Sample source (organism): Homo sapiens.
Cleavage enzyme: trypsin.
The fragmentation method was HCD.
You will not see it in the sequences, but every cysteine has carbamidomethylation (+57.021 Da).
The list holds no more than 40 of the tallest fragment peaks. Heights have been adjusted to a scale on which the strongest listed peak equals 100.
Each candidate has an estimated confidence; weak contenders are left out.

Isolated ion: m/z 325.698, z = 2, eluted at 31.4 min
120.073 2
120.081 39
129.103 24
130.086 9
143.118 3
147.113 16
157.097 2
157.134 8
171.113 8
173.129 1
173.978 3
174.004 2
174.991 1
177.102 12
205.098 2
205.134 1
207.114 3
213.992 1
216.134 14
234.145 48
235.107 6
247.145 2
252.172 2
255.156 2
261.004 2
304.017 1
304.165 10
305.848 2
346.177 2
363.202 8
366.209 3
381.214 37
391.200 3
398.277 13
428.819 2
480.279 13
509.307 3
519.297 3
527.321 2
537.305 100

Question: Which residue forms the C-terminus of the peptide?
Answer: The residue is lysine (K).

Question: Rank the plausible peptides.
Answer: IGVFSK
Reliability: 0.98

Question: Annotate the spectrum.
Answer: 120.081 [imm(F)]; 129.103 [y1-H2O]; 130.086 [y1-NH3]; 143.118 [a2]; 147.113 [y1]; 157.097 [int(GV)]; 171.113 [b2]; 207.114 [int(FS-CO)]; 216.134 [y2-H2O]; 234.145 [y2]; 235.107 [int(FS)]; 247.145 [int(VF)]; 252.172 [b3-H2O]; 304.165 [int(GVF)]; 363.202 [y3-H2O]; 381.214 [y3]; 391.200 [int(GVFS)]; 480.279 [y4]; 519.297 [y5-H2O]; 537.305 [y5]

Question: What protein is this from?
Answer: FACT complex subunit SPT16 (SUPT16H, Q9Y5B9), residues 134 to 139 (not unique: other genes encoding it, 2).